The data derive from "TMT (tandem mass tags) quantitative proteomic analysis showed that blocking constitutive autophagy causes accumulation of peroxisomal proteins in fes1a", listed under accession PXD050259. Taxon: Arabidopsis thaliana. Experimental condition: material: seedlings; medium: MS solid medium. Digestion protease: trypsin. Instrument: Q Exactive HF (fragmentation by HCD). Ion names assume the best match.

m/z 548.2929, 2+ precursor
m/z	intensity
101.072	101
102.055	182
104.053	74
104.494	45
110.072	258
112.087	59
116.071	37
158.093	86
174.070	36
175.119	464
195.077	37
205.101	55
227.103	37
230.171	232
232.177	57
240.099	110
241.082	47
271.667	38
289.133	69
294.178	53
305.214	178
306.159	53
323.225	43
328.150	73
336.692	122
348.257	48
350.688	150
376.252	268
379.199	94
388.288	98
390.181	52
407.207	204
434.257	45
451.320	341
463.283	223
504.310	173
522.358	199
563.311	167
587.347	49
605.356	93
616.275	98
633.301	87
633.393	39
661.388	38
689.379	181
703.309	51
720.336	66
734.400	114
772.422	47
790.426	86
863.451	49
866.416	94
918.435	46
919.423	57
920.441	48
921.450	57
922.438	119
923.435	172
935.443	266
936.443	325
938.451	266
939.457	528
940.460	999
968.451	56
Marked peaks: y_1 (175.119) | y_2 (306.159) | y_3 (407.207) | y_5 (633.301) | y_6 (720.336) | b_1 (376.252) | b_2 (463.283) | b_4 (689.379) | b_5 (790.426) | y_1-NH3 (158.093) | y_2-NH3 (289.133) | y_3-NH3 (390.181) | y_5-NH3 (616.275) | y_6-NH3 (703.309) | b_5-H2O (772.422) | a_1 (348.257) | a_4 (661.388) | int(PET) (328.150) | Imm-E (102.055) | Imm-M (104.053) | Imm-R-NH3 (112.087) | intact tag (305.214)
ID: (tmtpro)-ASPETMR
Match confidence: 98%
Monoisotopic mass: 1094.5715 Da; Error: -0.2 ppm; Share of listed intensity explained: 31%; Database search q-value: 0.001; Measured neutral mass: 1094.571 Da; Residues whose order the peaks leave open: P3-E4